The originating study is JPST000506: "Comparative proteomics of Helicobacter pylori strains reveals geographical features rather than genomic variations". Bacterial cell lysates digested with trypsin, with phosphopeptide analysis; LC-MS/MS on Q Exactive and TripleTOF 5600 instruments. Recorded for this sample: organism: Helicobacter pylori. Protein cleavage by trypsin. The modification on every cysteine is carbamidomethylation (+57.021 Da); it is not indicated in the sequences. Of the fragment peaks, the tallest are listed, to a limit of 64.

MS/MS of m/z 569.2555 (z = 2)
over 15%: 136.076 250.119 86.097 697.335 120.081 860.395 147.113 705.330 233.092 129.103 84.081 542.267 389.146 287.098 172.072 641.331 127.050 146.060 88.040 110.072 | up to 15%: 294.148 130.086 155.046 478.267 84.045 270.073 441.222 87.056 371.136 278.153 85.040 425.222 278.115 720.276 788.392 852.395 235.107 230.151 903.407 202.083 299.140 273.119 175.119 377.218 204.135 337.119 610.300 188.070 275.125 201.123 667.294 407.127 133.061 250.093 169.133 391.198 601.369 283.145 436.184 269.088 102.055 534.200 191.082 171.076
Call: GNNFYTFM[Oxidation]K
Estimated confidence: 0.99
Modifications: oxidation on M8
Mass error: +0.3 ppm
Explained intensity: 43%
Cleavages seen: 7 of 8
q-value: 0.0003
Organism: Helicobacter pylori
Observed mass: 1136.496 Da
Stretches of unproven order: G1-N2
Assigned peaks: 84.081 immonium K-NH3; 87.056 immonium N; 120.081 immonium F; 129.103 y1-H2O; 130.086 y1-NH3; 136.076 immonium Y; 147.113 y1; 155.046 b2-NH3; 172.072 b2; 230.151 y2-CH4SO; 269.088 b3-NH3; 294.148 y2; 377.218 y3-CH4SO; 441.222 y3; 478.267 y4-CH4SO; 542.267 y4; 641.331 y5-CH4SO; 705.330 y5; 852.395 y6